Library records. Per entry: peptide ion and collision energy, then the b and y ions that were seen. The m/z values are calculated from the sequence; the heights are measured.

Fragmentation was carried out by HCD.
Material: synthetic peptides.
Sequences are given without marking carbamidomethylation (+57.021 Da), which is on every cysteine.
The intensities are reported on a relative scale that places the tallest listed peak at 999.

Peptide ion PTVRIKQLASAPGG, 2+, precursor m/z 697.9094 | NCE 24
199.1077,12 b2
230.1135,999 y3
301.1506,103 y4
388.1827,29 y5
454.2773,13 b4
459.2198,27 y6
468.8031,10 b8^2+
504.3217,45 b9^2+
547.8376,67 b10^2+
567.3613,27 b5
572.3038,18 y7
583.3562,637 b11^2+
631.8826,89 b12^2+
649.3830,7 y13^2+
660.3933,62 b13^2+
695.4563,53 b6
700.3624,17 y8
823.5148,39 b7
936.5989,48 b8
1007.6360,79 b9
1094.6681,55 b10
1165.7052,523 b11

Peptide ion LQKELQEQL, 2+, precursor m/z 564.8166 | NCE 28
132.1019,152 y1
242.1499,999 b2
260.1605,268 y2
370.2449,60 b3
370.7187,49 b6^2+
389.2031,102 y3
435.2400,256 b7^2+
499.2693,575 b8^2+
508.2746,74 y8^2+
517.2617,120 y4
612.3715,274 b5
630.3457,32 y5
740.4301,366 b6
759.3883,27 y6
869.4727,422 b7
887.4833,917 y7
997.5313,165 b8
1015.5419,160 y8

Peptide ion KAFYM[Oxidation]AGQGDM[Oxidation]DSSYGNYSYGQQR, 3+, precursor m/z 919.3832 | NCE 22
175.1190,91 y1
303.1775,213 y2
347.2078,70 b3
431.2361,103 y3
451.2118,64 y7^2+
488.2576,701 y4
510.2711,107 b4
616.7574,94 b11^2+
618.2756,247 y10^2+
651.3209,500 y5
657.3065,124 b5
661.7916,111 y11^2+
674.2708,152 b12^2+
705.3077,60 y12^2+
717.7869,209 b13^2+
728.3436,145 b6
738.3529,999 y6
761.3029,117 b14^2+
785.3651,97 b7
836.3388,46 y14^2+
842.8345,189 b15^2+
871.3453,126 b16^2+
901.4163,559 y7
913.4236,436 b8
922.3630,79 y16^2+
928.3667,229 b17^2+
1009.8984,433 b18^2+
1014.9031,63 y18^2+
1015.4592,350 y8
1050.4216,61 y19^2+
1072.4806,928 y9
1085.4720,137 b10
1163.4568,49 b21^2+
1232.5074,76 b11
1235.5439,223 y10
1322.5760,159 y11
1347.5344,63 b12
1434.5664,97 b13
1521.5985,101 b14
1524.6350,61 y13

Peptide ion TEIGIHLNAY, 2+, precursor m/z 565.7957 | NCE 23
182.0812,384 y1
231.0975,999 b2
253.1183,204 y2
344.1816,147 b3
367.1612,35 y3
401.2031,55 b4
439.7402,49 b8^2+
450.7505,205 y8^2+
475.2587,189 b9^2+
480.2453,23 y4
514.2871,41 b5
515.2719,24 y9^2+
617.3042,135 y5
651.3461,43 b6
730.3882,37 y6
764.4301,52 b7
787.4097,555 y7
878.4730,200 b8
900.4938,996 y8
949.5101,324 b9
1029.5364,28 y9